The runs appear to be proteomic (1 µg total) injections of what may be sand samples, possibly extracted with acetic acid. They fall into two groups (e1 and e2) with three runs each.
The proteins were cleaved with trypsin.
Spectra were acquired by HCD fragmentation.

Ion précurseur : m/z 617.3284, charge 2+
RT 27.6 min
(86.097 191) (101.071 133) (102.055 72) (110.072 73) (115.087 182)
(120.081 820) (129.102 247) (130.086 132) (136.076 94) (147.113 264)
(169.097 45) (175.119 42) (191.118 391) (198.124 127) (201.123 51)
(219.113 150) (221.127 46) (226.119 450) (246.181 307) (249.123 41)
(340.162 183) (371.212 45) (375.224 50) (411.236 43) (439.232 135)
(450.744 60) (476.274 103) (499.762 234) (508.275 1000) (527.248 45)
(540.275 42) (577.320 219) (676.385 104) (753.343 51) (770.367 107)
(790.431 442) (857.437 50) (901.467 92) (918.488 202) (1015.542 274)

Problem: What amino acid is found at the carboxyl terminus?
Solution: Lysine, K.

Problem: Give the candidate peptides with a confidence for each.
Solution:
* FAPQNVTTEVK [near certain]

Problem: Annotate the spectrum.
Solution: imm(Q) (101.071), imm(E) (102.055), imm(F) (120.081), y1-18 (129.102), y1-17 (130.086), y1 (147.113), internal AP (169.097), a2 (191.118), internal PQ-28 (198.124), internal VT (201.123), b2 (219.113), internal PQ (226.119), y2 (246.181), internal PQN (340.162), y3 (375.224), internal PQNV (439.232), y8-18(2+) (450.744), y4 (476.274), y9-17(2+) (499.762), y9(2+) (508.275), internal PQNVT (540.275), y5 (577.320), y6 (676.385), y7 (790.431), y8-17 (901.467), y8 (918.488), y9 (1015.542)